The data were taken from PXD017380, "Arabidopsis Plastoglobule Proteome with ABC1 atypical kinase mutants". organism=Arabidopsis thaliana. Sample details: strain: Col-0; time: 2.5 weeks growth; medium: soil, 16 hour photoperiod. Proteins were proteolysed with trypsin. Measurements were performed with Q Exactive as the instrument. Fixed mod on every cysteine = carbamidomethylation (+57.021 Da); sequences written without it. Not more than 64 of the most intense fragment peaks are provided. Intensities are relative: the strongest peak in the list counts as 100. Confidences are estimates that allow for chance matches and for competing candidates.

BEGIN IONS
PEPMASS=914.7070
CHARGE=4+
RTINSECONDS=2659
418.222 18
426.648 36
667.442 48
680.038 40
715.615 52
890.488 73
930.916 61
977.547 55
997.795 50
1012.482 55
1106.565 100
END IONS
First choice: IASDPEDESVKETAQLM(ox)YQTALIESGFILTDPK
Estimated confidence: outside chance, 30%
Other candidates: IASDPEDESVKETAQLM(ox)YQTALIESGFLLTDPK - outside chance, 30%
The I/L forms fit the peaks equally well.
Assignments for the first candidate: 890.488: y8, 930.916: b17(2+), 977.547: y9, 1012.482: b18(2+), 1106.565: y10